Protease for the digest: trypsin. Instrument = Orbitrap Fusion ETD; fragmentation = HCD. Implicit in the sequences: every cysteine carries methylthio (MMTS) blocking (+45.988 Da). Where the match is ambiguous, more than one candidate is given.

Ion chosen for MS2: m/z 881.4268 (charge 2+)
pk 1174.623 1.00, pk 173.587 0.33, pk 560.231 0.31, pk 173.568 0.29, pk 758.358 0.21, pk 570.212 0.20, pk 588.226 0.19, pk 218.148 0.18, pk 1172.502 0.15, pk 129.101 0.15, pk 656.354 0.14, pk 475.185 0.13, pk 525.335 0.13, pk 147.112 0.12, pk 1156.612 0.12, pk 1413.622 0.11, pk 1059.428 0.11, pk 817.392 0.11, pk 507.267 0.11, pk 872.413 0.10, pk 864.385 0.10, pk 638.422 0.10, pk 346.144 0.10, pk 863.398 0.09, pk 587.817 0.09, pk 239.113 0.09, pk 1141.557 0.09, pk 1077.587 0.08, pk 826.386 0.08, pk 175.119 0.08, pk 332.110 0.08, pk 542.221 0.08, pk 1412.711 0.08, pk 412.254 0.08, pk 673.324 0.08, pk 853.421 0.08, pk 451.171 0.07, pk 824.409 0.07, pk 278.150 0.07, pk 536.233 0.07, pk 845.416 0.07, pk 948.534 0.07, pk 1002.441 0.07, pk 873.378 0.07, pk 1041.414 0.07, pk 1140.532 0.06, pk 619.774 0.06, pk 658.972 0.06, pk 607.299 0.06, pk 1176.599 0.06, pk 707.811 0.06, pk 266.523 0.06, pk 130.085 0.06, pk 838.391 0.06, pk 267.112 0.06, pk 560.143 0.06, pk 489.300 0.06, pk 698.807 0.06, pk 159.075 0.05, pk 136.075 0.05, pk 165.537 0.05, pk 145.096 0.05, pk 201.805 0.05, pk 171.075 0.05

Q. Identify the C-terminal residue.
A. Lysine (K).

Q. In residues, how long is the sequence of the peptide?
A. 17 residues long.

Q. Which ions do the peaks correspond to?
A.
y12 1174.623
a5 560.231
b5-18 570.212
b5 588.226
y2 218.148
b11 1172.502
y1-18 129.101
y13^2 656.354
y1 147.112
y12-18 1156.612
b14-18 1413.622
b10 1059.428
precursor-18^2 872.413
y12^2 587.817
TH internal 239.113
y11 1077.587
b3-18 332.110
y14 1412.711
b4 451.171
y10 948.534
b10-18 1041.414
y1-17 130.085
y5 489.300
GT internal 159.075

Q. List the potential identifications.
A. CTVTHPESGTLTGTIAK
Confidence in the match: 99%

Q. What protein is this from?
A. Ig alpha chain C region (P01878), residues 195 to 211 (other genes whose proteins hold it: 1).

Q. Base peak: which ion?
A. m/z 1174.623 is identified as y12, representing the last 12 residues (PESGTLTGTIAK), charge 1+.

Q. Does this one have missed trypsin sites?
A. Zero missed sites.